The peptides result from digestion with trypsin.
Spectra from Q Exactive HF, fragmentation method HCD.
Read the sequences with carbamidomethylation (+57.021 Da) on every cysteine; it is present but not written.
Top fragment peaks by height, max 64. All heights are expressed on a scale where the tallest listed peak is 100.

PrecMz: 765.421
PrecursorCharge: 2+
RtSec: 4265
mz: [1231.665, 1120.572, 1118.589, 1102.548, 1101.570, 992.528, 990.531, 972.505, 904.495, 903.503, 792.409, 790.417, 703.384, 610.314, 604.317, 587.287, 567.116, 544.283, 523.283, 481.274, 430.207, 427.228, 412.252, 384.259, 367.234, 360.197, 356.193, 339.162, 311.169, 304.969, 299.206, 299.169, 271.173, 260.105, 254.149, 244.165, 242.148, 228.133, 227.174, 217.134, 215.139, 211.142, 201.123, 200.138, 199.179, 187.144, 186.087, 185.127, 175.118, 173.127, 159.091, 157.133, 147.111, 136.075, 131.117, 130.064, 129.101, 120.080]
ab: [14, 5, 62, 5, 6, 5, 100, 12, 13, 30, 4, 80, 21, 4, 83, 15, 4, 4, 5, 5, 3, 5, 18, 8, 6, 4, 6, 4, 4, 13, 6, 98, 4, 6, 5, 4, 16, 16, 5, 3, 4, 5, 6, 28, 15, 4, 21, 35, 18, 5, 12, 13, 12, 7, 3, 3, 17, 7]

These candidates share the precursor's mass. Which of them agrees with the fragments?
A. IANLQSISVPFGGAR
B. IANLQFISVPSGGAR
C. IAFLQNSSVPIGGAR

A: IANLQSISVPFGGAR. Matching the b and y ions to the spectrum gives 12 for A, 9 for B and 3 for C.

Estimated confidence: 0.99
Explained peaks: y1 175.12, y4 360.20, y6 604.32, y7 703.38, y8 790.42, y9 903.50, y10 990.53, y11 1118.59, y12 1231.67, b2 185.13, b3 299.17, b4 412.25, y6-NH3 587.29, y11-NH3 1101.57, b5-NH3 523.28, b6-NH3 610.31, a2 157.13, a3 271.17, a4 384.26, int. SI-CO 173.13, int. AN 186.09, int. NL-CO 200.14, int. SI 201.12, int. NL 228.13, int. LQ 242.15, int. NLQ 356.19, int. ANLQ 427.23, int. PFGGA 430.21, immonium F 120.08